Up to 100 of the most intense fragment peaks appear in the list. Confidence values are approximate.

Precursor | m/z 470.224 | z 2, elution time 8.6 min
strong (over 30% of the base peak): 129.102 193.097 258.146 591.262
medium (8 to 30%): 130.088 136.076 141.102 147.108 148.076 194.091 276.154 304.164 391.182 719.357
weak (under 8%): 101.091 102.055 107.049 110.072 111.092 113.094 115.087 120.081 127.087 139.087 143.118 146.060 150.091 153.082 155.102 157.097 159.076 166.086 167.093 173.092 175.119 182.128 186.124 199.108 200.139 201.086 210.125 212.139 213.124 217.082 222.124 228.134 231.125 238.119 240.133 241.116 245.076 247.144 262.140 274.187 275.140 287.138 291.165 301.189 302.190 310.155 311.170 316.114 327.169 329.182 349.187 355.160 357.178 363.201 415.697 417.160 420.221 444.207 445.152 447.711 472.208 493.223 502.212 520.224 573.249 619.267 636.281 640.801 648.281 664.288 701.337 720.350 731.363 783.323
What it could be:
- (+57.02)-YKAEDEK (0.90)
Chemical formula: C40H62N10O16
Explained intensity: 66%
Backbone bonds with an ion: 5 of 6
Protein: Heat shock cognate 71 kDa protein (HSPA8, P11142)
Position in protein: 525-531
Taxon: Homo sapiens
Neutral mass: 938.433 Da
Order not fixed by the main ion series: E6-K7
Assignments: 276.154 y2, 391.182 y3, 520.224 y4, 591.262 y5, 719.357 y6, 349.187 b2, 420.221 b3, 275.140 b4++, 664.288 b5, 129.102 y1-H2O, 130.088 y1-NH3, 258.146 y2-H2O, 502.212 y4-H2O, 573.249 y5-H2O, 193.097 a1, 173.092 int. AE-CO, 200.139 int. KA, 201.086 int. AE, 217.082 int. ED-CO, 245.076 int. ED, 311.170 int. KAE-H2O, 316.114 int. AED, 329.182 int. KAE, 444.207 int. KAED, 102.055 immonium E, 136.076 immonium Y

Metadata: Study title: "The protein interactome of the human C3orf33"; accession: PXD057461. The origin of the sample is Homo sapiens. The digesting enzyme was trypsin. MS used: Q Exactive.